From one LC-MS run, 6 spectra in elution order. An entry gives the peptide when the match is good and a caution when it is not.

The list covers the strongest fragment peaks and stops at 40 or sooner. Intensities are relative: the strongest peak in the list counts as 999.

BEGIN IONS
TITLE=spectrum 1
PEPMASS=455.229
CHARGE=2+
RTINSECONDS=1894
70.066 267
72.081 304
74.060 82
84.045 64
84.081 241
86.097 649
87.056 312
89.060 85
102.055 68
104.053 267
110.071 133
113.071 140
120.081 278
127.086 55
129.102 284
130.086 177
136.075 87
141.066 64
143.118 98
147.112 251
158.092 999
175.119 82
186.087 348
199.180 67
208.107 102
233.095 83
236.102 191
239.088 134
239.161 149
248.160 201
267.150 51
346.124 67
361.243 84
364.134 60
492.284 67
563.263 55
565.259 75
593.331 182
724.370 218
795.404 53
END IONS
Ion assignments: 74.06 [immonium T] | 84.08 [immonium K-NH3] | 86.10 [immonium L/I] | 87.06 [a1] | 104.05 [immonium M] | 129.10 [y1-H2O] | 130.09 [y1-NH3] | 147.11 [y1] | 158.09 [a2] | 186.09 [b2] | 233.10 [internal-MT] | 248.16 [y2] | 346.12 [internal-MTM-H2O] | 361.24 [y3] | 364.13 [internal-MTM] | 492.28 [y4] | 593.33 [y5] | 724.37 [y6] | 795.40 [y7]
Best hit: [Carbamidomethyl]-GAMTMLTK (85%)
Theoretical neutral mass: 908.4460 Da

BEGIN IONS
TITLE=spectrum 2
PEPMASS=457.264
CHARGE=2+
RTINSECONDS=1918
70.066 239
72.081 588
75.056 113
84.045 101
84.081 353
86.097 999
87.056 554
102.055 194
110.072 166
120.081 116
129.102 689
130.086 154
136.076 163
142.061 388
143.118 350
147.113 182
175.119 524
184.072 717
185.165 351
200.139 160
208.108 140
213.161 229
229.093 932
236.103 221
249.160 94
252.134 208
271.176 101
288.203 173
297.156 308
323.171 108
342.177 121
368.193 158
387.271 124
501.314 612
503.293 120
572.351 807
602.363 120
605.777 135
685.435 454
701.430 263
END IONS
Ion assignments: 86.10 [immonium L/I] | 87.06 [a1] | 175.12 [y1] | 229.09 [b2] | 342.18 [b3] | 572.35 [y6] | 685.44 [y7]
Best hit: NNIGLLGGR (25%)

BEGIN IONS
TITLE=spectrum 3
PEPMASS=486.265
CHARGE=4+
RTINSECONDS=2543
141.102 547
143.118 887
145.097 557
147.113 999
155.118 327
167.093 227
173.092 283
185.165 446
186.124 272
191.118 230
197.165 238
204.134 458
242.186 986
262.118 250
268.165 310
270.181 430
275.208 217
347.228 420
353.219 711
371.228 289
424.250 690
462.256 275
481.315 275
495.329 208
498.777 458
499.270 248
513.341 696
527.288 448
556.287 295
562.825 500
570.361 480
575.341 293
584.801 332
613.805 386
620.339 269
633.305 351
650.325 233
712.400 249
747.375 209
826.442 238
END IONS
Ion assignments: 147.11 [y1] | 186.12 [b1] | 242.19 [y2-H2O] | 268.17 [b2-NH3] | 347.23 [y3] | 462.26 [y4] | 481.32 [b4-H2O] | 498.78 [y9++] | 556.29 [y10++] | 570.36 [b5] | 575.34 [y5] | 712.40 [y6] | 826.44 [y7]
Best hit: [Carbamidomethyl]-KVITAFNDGLNHLDSLK (70%)

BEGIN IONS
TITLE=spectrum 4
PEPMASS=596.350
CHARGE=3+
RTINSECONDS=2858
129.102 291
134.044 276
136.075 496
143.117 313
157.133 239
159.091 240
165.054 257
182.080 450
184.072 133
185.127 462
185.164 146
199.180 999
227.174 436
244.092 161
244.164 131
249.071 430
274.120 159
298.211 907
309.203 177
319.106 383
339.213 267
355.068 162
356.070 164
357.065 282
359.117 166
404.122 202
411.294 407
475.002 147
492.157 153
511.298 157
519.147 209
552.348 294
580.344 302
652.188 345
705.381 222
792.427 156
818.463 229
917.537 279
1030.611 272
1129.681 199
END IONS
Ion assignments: 129.10 [y1-H2O] | 199.18 [a2] | 227.17 [b2] | 319.11 [internal-GNM[Oxidation]] | 511.30 [y4] | 705.38 [y6] | 818.46 [y7] | 917.54 [y8] | 1030.61 [y9] | 1129.68 [y10]
Best hit: LLGNM[Oxidation]IVIVLGHH[Carbamidomethyl]LGK (35%)

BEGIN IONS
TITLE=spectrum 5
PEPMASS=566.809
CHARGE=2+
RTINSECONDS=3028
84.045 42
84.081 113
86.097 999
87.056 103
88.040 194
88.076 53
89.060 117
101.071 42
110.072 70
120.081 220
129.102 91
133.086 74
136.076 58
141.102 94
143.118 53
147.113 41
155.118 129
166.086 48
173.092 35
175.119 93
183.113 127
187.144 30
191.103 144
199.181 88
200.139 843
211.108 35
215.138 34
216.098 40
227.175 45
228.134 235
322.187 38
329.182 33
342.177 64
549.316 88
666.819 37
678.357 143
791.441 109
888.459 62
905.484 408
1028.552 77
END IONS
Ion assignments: 84.05 [immonium E-H2O] | 86.10 [immonium L/I] | 87.06 [a1] | 120.08 [immonium F] | 175.12 [y1] | 200.14 [a2] | 211.11 [b2-NH3] | 228.13 [b2] | 322.19 [y2] | 342.18 [b3] | 549.32 [y4] | 678.36 [y5] | 791.44 [y6] | 888.46 [y7-NH3] | 905.48 [y7]
Best hit: NINIENLFR (99%)
Theoretical neutral mass: 1131.6037 Da

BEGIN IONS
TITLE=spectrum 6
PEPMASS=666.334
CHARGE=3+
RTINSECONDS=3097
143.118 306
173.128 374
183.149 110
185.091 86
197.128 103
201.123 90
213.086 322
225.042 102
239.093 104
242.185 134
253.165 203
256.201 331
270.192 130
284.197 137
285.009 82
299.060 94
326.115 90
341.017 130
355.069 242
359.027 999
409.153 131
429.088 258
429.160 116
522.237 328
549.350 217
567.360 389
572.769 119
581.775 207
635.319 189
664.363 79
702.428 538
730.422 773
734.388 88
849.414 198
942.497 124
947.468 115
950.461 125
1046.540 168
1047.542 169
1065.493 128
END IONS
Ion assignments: 173.13 [a2] | 201.12 [b2] | 664.36 [y6]
Best hit: SIYVHTFC[Carbamidomethyl]DPLFEAIGK (45%)

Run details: Recorded for this sample: material: lung. The digesting enzyme was trypsin. Fragment ions were generated by HCD.